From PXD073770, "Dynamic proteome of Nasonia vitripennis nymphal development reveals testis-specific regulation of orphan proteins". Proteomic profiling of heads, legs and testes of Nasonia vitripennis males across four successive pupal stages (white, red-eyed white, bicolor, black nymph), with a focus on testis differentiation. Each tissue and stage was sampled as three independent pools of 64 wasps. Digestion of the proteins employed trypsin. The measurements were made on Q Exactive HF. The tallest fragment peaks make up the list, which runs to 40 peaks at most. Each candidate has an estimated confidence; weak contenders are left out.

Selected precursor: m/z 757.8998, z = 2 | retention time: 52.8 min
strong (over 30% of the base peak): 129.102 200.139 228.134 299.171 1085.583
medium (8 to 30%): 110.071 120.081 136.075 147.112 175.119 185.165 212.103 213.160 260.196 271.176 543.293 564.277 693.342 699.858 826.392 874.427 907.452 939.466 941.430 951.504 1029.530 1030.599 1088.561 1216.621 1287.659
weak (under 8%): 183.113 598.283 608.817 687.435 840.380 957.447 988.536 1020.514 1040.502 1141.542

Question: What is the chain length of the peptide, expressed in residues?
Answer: 14 amino acid residues.

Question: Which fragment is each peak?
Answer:
mz,ion
147.112,y1 +K
260.196,y2 +L
687.435,y6
988.536,y9 +GED
1085.583,y10 +P
543.293,y10(2+)
1216.621,y11 +M
608.817,y11(2+)
1287.659,y12 +A
228.134,b2 +NL
299.171,b3 +A
129.102,y1-H2O
200.139,a2
271.176,a3
598.283,internal-PGEDAK

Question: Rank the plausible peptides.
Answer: NLAMPGEDAKLDLK
Confidence: 99%

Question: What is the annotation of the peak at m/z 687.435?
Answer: Ion: y6. m/z: 687.435. Corresponds to the last 6 residues (AKLDLK), charge 1+.

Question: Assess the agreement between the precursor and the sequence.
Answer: Theory gives m/z 757.8978; the error is then +2.7 ppm.